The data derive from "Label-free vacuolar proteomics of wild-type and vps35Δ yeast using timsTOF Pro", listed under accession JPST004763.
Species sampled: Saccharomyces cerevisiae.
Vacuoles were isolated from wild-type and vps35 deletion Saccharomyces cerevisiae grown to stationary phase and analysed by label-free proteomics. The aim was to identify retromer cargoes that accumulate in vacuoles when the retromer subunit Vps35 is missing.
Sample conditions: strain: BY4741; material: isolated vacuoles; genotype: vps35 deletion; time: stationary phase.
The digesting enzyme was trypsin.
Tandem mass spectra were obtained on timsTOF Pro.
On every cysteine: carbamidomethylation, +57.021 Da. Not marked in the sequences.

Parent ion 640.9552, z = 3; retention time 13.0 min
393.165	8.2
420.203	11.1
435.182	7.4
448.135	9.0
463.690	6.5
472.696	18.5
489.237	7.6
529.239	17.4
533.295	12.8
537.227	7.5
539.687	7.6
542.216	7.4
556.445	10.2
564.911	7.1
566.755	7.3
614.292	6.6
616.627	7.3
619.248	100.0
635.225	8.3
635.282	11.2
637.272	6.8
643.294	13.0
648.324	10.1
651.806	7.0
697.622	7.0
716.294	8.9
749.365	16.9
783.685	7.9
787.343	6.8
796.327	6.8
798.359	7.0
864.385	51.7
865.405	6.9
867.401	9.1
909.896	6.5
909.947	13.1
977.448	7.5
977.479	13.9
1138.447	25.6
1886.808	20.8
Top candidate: RESMDPNNLDTDLDSAK
Certainty: confident
Modifications: none
Elemental formula: C76H125N23O33S
Theoretical neutral mass: 1919.8531 Da
Precursor mass error: -4.8 ppm
Explained intensity: 59%
Measured neutral mass: 1919.844 Da
Residues the ladder does not order: R1-D5, D14-K17
Annotation:
| m/z | ion |
|---|---|
| 420.20 | y4 |
| 463.69 | b8-H2O²⁺ |
| 472.70 | b8²⁺ |
| 489.24 | y9²⁺ |
| 529.24 | b9²⁺ |
| 533.30 | y5 |
| 619.25 | b5 |
| 635.28 | prec-NH3³⁺ |
| 637.27 | b11²⁺ |
| 643.29 | y12-NH3²⁺ |
| 648.32 | y6 |
| 651.81 | y12²⁺ |
| 716.29 | b6 |
| 749.37 | y7 |
| 864.39 | y8 |
| 977.48 | y9 |